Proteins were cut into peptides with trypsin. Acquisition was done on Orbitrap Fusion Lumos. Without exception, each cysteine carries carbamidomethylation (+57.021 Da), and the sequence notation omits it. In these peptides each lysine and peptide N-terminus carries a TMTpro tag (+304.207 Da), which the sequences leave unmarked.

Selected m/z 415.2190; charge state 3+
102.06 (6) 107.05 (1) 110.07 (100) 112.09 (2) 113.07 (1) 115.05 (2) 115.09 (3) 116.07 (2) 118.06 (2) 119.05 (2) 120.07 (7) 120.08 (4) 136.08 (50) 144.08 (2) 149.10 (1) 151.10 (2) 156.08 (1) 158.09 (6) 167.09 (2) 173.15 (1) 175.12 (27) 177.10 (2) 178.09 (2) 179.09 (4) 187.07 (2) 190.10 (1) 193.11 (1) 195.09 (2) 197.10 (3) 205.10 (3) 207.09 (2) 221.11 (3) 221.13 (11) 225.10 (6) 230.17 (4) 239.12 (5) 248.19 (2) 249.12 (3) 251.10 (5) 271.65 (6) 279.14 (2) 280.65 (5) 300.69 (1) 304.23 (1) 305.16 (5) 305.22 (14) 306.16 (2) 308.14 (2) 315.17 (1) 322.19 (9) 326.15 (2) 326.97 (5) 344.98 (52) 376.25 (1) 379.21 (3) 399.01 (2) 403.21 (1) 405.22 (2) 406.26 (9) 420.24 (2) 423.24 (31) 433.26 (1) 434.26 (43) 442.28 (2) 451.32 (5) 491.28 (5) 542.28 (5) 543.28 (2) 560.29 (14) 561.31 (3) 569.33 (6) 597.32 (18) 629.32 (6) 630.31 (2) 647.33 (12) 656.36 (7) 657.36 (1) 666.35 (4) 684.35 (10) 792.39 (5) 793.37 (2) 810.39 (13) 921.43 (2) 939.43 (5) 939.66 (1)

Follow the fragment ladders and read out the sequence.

The precursor at m/z 415.2190, charge 3+, has a neutral mass of 1242.635 Da.

y ions read from the C-terminal end; the starting point is water plus a proton (19.018):
y1 175.12: +156.10 = R
y2 322.19: +147.07 = F
y3 423.24: +101.05 = T
y4 560.29: +137.05 = H
y5 647.33: +87.04 = S
y6 810.39: +163.06 = Y
Spacing between the final y ion and MH+: 433.25 = E with the terminal +304.21

With a proton (1.007) as the starting point, the b ladder from the N-terminus reads:
b1 434.26: +433.25 = E with the terminal +304.21
b2 597.32: +163.06 = Y
b3 684.35: +87.03 = S

The spectrum matches EYSHTFR, whose calculated mass is 1242.632 Da.

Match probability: 0.99
Assignments: {"E immonium": 102.06, "H immonium": 110.07, "R-NH3 immonium": 112.09, "F immonium": 120.08, "Y immonium": 136.08, "y1-NH3": 158.09, "y1": 175.12, "int(SH-CO)": 197.10, "int(SH-H2O)": 207.09, "int(HT-H2O)": 221.11, "int(TF-CO)": 221.13, "int(SH)": 225.10, "int(HT)": 239.12, "int(TF)": 249.12, "int(YS)": 251.10, "y4-H2O^2+": 271.65, "y4^2+": 280.65, "y2-NH3": 305.16, "intact tag": 305.22, "int(SHT-H2O)": 308.14, "y5-H2O^2+": 315.17, "y2": 322.19, "int(SHT)": 326.15, "y3-H2O": 405.22, "a1": 406.26, "y3": 423.24, "b1": 434.26, "y4-H2O": 542.28, "y4": 560.29, "a2": 569.33, "b2": 597.32, "y5-H2O": 629.32, "y5": 647.33, "a3": 656.36, "b3-H2O": 666.35, "b3": 684.35, "y6-H2O": 792.39, "y6-NH3": 793.37, "y6": 810.39}